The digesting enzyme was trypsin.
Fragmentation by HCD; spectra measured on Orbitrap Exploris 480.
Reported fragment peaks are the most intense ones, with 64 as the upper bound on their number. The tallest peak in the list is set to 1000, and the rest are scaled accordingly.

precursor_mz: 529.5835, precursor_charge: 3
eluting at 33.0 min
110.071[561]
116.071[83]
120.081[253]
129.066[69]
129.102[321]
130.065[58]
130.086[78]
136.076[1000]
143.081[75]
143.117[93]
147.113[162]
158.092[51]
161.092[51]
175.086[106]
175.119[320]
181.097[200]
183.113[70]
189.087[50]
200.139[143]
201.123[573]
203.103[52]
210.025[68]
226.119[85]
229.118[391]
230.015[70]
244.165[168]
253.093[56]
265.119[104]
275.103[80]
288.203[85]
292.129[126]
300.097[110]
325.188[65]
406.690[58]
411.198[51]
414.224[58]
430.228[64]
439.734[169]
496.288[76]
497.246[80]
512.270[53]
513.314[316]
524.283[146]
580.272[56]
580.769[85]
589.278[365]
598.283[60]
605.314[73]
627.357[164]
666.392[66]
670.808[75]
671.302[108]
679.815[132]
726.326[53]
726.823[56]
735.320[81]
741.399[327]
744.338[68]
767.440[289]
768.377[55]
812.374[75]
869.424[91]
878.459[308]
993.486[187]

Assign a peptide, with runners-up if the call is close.
VEYW[+15.9949]DHNNPQIR [90%]

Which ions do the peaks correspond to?
immonium H = 110.071, immonium Y = 136.076, y1-NH3 = 158.092, y1 = 175.119, a2 = 201.123, PQ internal = 226.119, b2 = 229.118, DH internal = 253.093, y2 = 288.203, y7++ = 439.734, y4-NH3 = 496.288, y8++ = 497.246, y4 = 513.314, y9-H2O++ = 589.278, y9++ = 598.283, y5 = 627.357, y10-H2O++ = 670.808, y10-NH3++ = 671.302, y10++ = 679.815, y6 = 741.399, y11++ = 744.338, y7 = 878.459, y8 = 993.486

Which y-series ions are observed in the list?
y1, y2, y4, y5, y6, y7, y8, y9, y10 and y11.